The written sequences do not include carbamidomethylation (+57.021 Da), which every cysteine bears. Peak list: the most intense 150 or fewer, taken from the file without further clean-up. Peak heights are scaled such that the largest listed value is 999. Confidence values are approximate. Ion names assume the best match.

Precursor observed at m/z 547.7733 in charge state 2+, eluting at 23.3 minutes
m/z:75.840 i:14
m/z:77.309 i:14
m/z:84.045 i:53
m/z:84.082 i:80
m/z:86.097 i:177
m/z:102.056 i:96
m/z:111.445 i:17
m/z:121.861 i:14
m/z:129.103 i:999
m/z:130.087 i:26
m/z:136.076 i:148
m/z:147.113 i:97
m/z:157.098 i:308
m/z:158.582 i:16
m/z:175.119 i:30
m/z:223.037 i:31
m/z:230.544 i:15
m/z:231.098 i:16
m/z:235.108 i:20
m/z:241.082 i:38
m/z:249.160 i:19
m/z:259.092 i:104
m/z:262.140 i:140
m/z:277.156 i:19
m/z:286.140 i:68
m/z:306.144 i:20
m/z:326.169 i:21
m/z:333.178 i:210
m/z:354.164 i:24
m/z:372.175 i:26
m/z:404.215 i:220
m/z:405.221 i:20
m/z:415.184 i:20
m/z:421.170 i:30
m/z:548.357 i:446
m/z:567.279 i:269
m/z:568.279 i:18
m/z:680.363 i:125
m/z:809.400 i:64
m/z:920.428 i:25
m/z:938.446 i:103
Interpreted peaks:
  147.113 y(1)
  262.140 y(2)
  333.178 y(3)
  404.215 y(4)
  567.279 y(5)
  680.363 y(6)
  809.400 y(7)
  938.446 y(8)
  157.098 b(2)
  286.140 b(3)
  415.184 b(4)
  130.087 y(1)-NH3
  129.103 a(2)
  231.098 int EE-CO
  235.108 int YA
  241.082 int EE-H2O
  249.160 int IY-CO
  259.092 int EE
  277.156 int IY
  306.144 int YAA
  354.164 int EEI-H2O
  372.175 int EEI
  421.170 int YAAD
  84.045 E-H2O immonium
  84.082 K-NH3 immonium
  86.097 L/I immonium
  102.056 E immonium
  136.076 Y immonium
  405.221 y(4) isotope
  568.279 y(5) isotope
Peptide call: GVEEIYAADK, confident, 99%
Formula: C48H75N11O18; Precursor error: +2.6 ppm; Bonds covered: 8 of 9; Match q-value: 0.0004; Species: Sordaria macrospora; Order not fixed by the main ion series: G1-V2

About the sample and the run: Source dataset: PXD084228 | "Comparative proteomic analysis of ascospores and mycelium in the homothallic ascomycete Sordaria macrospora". Taxon: Sordaria macrospora. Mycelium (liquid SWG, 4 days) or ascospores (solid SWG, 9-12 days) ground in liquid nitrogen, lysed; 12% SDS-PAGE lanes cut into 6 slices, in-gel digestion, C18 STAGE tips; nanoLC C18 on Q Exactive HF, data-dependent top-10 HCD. Sample conditions: genotype: wild type; medium: SWG medium. Protease used: trypsin. Fragmentation was carried out by HCD, with Q Exactive HF as the instrument.